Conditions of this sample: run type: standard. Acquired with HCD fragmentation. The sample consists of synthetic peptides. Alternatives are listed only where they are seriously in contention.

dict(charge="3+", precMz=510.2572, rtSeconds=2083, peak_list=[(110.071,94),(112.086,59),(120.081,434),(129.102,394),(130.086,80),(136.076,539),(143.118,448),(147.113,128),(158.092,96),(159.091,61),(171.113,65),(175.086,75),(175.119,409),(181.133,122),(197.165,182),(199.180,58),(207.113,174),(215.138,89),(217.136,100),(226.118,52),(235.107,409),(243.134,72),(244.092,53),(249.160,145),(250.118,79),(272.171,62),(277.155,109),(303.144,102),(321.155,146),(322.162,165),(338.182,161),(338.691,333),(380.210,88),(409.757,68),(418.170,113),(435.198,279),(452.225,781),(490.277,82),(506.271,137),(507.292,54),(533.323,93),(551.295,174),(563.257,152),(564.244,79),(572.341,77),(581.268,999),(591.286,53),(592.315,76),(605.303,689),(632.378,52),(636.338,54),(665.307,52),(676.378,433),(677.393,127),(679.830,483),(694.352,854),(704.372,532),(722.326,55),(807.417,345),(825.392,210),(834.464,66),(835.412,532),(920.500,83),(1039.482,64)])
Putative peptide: GLYRDVMLENYR
P(correct): 99%
Elemental formula: C67H105N19O20S | Calculated monoisotopic mass: 1527.7504 Da | Intensity explained: 66% | Bond coverage: 9 of 11 | Observed mass: 1527.750 Da | Order not fixed by the main ion series: G1-L2, Y3-R4
Fragment ions: imm. R-NH3 (112.086) | imm. Y (136.076) | a2 (143.118) | y1-NH3 (158.092) | b2 (171.113) | y1 (175.119) | int LE-CO (215.138) | int LE (243.134) | int EN (244.092) | int LY-CO (249.160) | int LY (277.155) | y2-NH3 (321.155) | y2 (338.182) | y3-NH3 (435.198) | y3 (452.225) | b4 (490.277) | y4-H2O (563.257) | y4-NH3 (564.244) | y4 (581.268) | b5 (605.303) | a6 (676.378) | y10 2+ (679.830) | y5 (694.352) | b6 (704.372) | a7 (807.417) | y6 (825.392) | b7 (835.412) | y8 (1039.482)